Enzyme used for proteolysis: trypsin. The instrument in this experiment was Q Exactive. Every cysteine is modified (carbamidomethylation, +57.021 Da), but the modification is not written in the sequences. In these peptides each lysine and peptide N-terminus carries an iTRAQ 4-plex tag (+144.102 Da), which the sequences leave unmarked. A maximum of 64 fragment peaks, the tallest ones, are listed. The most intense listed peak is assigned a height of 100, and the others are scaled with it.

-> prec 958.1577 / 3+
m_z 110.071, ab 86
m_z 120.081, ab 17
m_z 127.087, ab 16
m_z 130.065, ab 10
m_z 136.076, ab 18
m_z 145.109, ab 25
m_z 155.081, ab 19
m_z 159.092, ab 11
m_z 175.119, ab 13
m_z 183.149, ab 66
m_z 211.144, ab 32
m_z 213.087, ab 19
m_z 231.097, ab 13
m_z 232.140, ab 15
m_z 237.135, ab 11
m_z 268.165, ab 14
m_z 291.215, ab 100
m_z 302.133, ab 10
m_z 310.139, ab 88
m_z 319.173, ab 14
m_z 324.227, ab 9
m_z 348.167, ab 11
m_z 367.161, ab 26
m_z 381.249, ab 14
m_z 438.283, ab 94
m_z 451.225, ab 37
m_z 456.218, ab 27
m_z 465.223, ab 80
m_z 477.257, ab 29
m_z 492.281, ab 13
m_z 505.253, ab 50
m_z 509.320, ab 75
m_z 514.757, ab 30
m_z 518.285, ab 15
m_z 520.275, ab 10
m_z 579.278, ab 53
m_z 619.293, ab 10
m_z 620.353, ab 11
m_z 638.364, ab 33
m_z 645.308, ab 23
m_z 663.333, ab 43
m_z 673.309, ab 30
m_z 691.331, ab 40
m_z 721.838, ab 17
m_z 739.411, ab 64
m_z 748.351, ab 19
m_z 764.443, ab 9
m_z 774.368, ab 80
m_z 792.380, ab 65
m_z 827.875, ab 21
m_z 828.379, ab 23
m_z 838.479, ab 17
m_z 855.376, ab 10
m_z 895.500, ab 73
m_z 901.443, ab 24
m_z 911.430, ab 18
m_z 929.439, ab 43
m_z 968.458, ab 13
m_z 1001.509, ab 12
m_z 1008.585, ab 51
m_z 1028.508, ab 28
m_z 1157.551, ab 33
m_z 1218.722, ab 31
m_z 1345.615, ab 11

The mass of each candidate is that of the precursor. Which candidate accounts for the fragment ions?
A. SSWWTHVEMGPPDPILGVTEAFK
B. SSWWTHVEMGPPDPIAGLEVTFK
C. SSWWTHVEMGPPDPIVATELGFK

Choice A (SSWWTHVEMGPPDPILGVTEAFK). The number of matched b and y ions is 24 for A, 21 for B and 21 for C.

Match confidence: 0.99
Peak assignments: 291.215 -> y1 | 438.283 -> y2 | 509.320 -> y3 | 638.364 -> y4 | 739.411 -> y5 | 838.479 -> y6 | 895.500 -> y7 | 1008.585 -> y8 | 1218.722 -> y10 | 232.140 -> b1 | 319.173 -> b2 | 505.253 -> b3 | 691.331 -> b4 | 792.380 -> b5 | 929.439 -> b6 | 465.223 -> b6^2 | 1028.508 -> b7 | 514.757 -> b7^2 | 1157.551 -> b8 | 579.278 -> b8^2 | 1345.615 -> b10 | 673.309 -> b10^2 | 721.838 -> b11^2 | 827.875 -> b13^2 | 620.353 -> y4-H2O | 774.368 -> b5-H2O | 911.430 -> b6-H2O | 456.218 -> b6-H2O^2 | 477.257 -> a3 | 663.333 -> a4 | 901.443 -> a6 | 127.087 -> GP-CO internal | 155.081 -> GP internal | 183.149 -> PI-CO internal | 211.144 -> PI internal | 213.087 -> PD internal | 231.097 -> TE internal | 237.135 -> HV internal | 302.133 -> TEA internal | 310.139 -> PPD internal | 324.227 -> PIL internal | 367.161 -> GPPD internal | 381.249 -> PILG internal | 520.275 -> PPDPI internal | 110.071 -> imm(H) | 120.081 -> imm(F) | 159.092 -> imm(W) | 145.109 -> intact tag | 828.379 -> b13^2 isotope